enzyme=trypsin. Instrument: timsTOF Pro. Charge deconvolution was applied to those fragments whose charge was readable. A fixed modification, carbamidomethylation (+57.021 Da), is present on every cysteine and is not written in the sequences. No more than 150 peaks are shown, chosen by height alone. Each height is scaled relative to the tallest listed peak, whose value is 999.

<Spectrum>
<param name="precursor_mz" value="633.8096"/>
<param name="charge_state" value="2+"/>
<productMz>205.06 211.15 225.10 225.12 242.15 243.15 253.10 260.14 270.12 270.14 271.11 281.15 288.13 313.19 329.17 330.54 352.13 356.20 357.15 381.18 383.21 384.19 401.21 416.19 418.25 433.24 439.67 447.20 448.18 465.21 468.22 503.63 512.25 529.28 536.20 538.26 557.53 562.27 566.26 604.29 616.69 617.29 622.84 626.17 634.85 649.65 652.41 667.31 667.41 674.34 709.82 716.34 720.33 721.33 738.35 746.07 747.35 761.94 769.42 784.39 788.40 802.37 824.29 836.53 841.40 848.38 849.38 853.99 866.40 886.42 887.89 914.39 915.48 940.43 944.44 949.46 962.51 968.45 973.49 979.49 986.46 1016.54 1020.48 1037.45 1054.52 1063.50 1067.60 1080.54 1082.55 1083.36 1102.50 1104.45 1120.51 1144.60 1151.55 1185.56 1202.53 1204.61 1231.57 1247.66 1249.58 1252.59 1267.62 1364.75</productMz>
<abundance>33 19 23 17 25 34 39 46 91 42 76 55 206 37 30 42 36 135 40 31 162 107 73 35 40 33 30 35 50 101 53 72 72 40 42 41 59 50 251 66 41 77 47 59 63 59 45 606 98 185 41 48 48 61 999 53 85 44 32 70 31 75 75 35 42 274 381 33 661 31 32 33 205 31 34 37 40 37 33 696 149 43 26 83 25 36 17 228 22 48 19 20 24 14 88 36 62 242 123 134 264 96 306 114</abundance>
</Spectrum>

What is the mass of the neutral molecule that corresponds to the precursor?
1265.605 Da, calculated as (m/z − 1.00728) × 2.

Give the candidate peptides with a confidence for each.
WTLQATTM(ox)NGK, 99%

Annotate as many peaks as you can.
m/z 465.21: y(4)
m/z 566.26: y(5)
m/z 667.31: y(6)
m/z 738.35: y(7)
m/z 866.40: y(8)
m/z 979.49: y(9)
m/z 1080.54: y(10)
m/z 288.13: b(2)
m/z 401.21: b(3)
m/z 529.28: b(4)
m/z 1120.51: b(10)
m/z 447.20: y(4)-18
m/z 448.18: y(4)-17
m/z 674.34: y(7)-64
m/z 720.33: y(7)-18
m/z 721.33: y(7)-17
m/z 848.38: y(8)-18
m/z 849.38: y(8)-17
m/z 915.48: y(9)-64
m/z 1016.54: y(10)-64
m/z 270.12: b(2)-18
m/z 383.21: b(3)-18
m/z 512.25: b(4)-17
m/z 784.39: b(7)-18
m/z 1102.50: b(10)-18
m/z 260.14: a(2)
m/z 242.15: int LQ
m/z 313.19: int LQA

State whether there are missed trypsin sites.
No site was missed.

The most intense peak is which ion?
Ion y(7) is the peak at m/z 738.35: the last 7 residues (ATTMNGK), charge 1+.

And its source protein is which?
Solute carrier family 15 member 1 (Slc15a1, Q9JIP7), residues 304 to 314 (not unique: other genes encoding it, 1).